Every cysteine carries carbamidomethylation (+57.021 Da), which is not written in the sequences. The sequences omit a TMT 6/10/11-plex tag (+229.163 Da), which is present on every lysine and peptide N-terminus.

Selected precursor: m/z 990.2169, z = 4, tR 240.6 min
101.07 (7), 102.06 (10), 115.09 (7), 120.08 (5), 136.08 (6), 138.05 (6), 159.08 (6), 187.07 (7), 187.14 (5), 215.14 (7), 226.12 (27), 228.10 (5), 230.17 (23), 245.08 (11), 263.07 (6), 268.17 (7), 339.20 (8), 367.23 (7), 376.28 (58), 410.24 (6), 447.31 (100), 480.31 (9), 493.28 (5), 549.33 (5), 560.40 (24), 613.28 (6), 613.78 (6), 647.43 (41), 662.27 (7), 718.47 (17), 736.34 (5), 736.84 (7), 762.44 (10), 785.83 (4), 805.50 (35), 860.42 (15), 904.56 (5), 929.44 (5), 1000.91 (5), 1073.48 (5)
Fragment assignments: {"y2+": 447.31, "y1+": 376.28, "y4+": 647.43, "y6+": 805.50, "PQ internal": 226.12, "y3+": 560.40, "tag ion": 230.17, "y5+": 718.47, "b5+": 860.42, "DE internal": 245.08, "b5-H3PO4+": 762.44, "immonium E": 102.06, "b2+": 480.31, "PQL internal": 339.20, "immonium Q": 101.07, "TL internal": 215.14, "AD internal": 187.07, "b1+": 367.23, "PQLA internal": 410.24, "TG internal": 159.08, "DM[Oxidation] internal": 263.07, "y7+": 904.56, "b6-H3PO4+": 929.44, "b3-H3PO4+": 549.33, "TL-CO internal": 187.14}
Leading candidate: HLS[Phospho]NVS[Phospho]STGSIDM[Oxidation]VDS[Phospho]PQLATLADEVSASLAK (prob. 20%) or HLS[Phospho]NVSS[Phospho]TGSIDM[Oxidation]VDS[Phospho]PQLATLADEVSASLAK (prob. 15%) or HLS[Phospho]NVSSTGS[Phospho]IDM[Oxidation]VDS[Phospho]PQLATLADEVSASLAK (prob. 10%) or HLS[Phospho]NVS[Phospho]S[Phospho]TGSIDM[Oxidation]VDSPQLATLADEVSASLAK (prob. 5%) or none of these (prob. 50%)
The site of the modification is ambiguous.
Precursor neutral mass: 3956.838 Da

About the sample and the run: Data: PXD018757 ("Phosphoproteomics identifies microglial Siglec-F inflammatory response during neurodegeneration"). Organism of origin: Mus musculus. Experimental condition: method: TMT labelled, phosphopeptide enrichment, LC-MS/MS. Peptides were generated by digestion with trypsin. Fragment ions were generated by HCD.